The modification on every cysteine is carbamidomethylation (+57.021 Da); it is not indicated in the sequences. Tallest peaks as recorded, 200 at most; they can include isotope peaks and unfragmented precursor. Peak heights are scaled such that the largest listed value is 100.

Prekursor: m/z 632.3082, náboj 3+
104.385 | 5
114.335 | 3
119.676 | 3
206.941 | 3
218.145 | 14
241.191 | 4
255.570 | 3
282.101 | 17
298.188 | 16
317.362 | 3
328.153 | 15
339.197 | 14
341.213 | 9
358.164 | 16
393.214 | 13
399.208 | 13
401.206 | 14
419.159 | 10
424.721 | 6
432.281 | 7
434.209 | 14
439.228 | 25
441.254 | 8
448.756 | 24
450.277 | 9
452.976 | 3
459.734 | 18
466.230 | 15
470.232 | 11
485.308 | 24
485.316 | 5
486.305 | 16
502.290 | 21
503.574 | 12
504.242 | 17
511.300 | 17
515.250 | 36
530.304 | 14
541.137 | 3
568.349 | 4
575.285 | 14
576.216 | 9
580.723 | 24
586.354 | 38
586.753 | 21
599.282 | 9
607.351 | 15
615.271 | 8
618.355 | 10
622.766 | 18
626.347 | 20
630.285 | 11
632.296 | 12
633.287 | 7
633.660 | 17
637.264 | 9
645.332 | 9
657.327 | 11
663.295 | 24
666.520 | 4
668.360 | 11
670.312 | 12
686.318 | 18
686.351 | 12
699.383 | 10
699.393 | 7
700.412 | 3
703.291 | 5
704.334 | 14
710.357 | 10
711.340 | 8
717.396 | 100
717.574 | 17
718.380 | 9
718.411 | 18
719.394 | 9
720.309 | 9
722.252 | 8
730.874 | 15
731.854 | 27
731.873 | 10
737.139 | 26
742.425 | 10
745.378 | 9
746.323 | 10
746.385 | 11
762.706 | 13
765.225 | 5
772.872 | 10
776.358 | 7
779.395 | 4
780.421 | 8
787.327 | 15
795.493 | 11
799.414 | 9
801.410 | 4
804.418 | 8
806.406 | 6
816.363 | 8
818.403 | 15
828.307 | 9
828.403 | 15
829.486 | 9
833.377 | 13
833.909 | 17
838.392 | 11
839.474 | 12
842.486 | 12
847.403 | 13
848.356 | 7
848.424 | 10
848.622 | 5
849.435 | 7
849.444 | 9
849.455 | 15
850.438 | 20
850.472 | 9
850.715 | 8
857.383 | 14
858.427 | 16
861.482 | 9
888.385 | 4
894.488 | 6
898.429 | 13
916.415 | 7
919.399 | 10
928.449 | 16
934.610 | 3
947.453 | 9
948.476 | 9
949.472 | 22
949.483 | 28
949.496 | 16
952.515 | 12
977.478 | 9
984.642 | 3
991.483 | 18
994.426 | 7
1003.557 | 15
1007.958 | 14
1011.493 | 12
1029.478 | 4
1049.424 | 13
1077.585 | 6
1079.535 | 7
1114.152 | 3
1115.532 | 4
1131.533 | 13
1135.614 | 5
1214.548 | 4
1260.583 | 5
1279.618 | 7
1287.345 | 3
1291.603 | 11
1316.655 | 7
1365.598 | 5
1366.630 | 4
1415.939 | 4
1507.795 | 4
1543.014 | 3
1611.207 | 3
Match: IATMISEAETMMTPLQK
Conf.: probable
Other contenders: none
Modified residues: none
Elemental formula: C80H139N19O27S3
Calculated monoisotopic mass: 1893.9250 Da
Error: -11.7 ppm
Backbone bonds with an ion: 7 of 16
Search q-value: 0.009
Protein match: Potassium-transporting ATPase ATP-binding subunit (NEF87_001576, A0ABY6HPD0)
Location: 242-258
Precursor neutral mass: 1893.903 Da
Fragment matches: y(4) (485.308); y(5) (586.354); y(6) (717.396); y(7)++ (424.721); y(8) (949.483); y(10)++ (575.285); b(5) (530.304); y(5)-H2O (568.349); y(6)-H2O (699.383); y(11)-H2O (1260.583); y(15)-NH3++ (847.403); b(4)-H2O (399.208); b(9)-H2O (928.449); internal-ISEA (401.206)

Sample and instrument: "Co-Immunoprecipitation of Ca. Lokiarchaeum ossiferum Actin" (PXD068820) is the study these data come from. The sample was taken from Candidatus Lokiarchaeum ossiferum. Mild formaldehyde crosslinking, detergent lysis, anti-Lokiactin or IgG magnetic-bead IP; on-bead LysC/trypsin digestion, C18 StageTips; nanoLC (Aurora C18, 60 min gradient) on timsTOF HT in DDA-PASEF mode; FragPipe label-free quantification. Sample conditions: material: formaldehyde-crosslinked cell lysate; treatment: IgG beads (control); extract: immunoprecipitation, on-bead digest. The proteins underwent trypsin digestion. Instrument of acquisition: timsTOF HT.